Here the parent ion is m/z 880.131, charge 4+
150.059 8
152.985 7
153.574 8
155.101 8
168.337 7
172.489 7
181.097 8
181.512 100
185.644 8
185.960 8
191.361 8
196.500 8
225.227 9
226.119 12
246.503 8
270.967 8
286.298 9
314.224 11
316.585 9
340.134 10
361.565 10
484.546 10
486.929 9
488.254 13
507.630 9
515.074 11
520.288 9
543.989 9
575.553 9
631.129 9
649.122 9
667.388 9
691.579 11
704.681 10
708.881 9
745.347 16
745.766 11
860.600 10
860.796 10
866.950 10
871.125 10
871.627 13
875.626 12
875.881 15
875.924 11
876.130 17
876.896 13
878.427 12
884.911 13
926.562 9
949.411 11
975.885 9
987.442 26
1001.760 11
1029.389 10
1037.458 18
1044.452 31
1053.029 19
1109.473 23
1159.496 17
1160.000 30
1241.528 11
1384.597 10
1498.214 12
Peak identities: 745.35 (y7), 987.44 (y9 +NQ), 884.91 (y15²⁺), 1044.45 (y18²⁺ +DGM[+15.9949]), 1159.50 (y20²⁺ +TE), 1037.46 (b10), 875.63 (precursor-H2O⁴⁺), 875.88 (precursor-NH3⁴⁺), 876.13 (precursor-NH3⁴⁺+i), 1160.00 (y20²⁺+i)
Possible sequences:
1) IGMDVASSEFYTEDGM[+15.9949]YDLDFKNQPNDGSQK, 0.60
Observed mass: 3516.495 Da

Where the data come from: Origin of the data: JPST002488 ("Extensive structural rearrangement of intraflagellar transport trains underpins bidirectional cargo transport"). The biological material was derived from Chlamydomonas reinhardtii. Experimental condition: strain: CC-4422 (dhc1b-3, mt+); genotype: dhc1b-3 temperature-sensitive dynein-2 heavy chain mutant; material: cilia; treatment: 34 °C for 10 hours, in situ DSSO cross-linking; medium: Tris-acetate-phosphate (TAP); extract: DSSO cross-linked peptides, size exclusion chromatography fraction; fraction: SEC A4. The peptides come from proteins digested with trypsin. The measurements were made on Orbitrap Eclipse.